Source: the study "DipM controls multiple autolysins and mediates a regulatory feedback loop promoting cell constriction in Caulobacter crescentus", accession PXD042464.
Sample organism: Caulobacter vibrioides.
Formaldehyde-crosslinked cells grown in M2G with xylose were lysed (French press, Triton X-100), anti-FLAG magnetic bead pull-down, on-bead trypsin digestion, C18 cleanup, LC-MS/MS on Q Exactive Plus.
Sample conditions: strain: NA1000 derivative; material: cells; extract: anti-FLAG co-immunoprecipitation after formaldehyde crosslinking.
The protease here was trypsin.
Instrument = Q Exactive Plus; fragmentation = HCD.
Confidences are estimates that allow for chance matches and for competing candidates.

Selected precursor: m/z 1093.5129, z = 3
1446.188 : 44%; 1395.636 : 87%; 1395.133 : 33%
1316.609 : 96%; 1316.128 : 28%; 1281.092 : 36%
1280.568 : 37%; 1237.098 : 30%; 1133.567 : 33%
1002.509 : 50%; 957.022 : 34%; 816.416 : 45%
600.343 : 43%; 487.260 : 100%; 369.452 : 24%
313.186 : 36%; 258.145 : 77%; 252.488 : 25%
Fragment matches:
y4+: 487.260
y5+ +I: 600.343
y7+ +SE: 816.416
y9+ +SV: 1002.509
y10+ +M: 1133.567
y21++: 1237.098
y23++ +AS: 1316.128
y25++ +GT: 1395.133
b3+ +LSG: 258.145
y25++ M+1: 1395.636
Rank 1: LSGMTGTASTEAQEFDDIYKMSVSEIPTNR (highly likely, 90%)
Modified residues: none | Calculated mass: 3277.5119 Da | Precursor mass error: +1.5 ppm | Matched intensity: 61% | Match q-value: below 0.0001 | Protein match: Protein translocase subunit SecA (secA, B8H392) | Species: Caulobacter vibrioides | Observed mass: 3277.517 Da | Residues the ladder does not order: L1-G3, M4-T5, G6-T7, A8-S9, T10-K20, S22-V23, S24-E25, P27-R30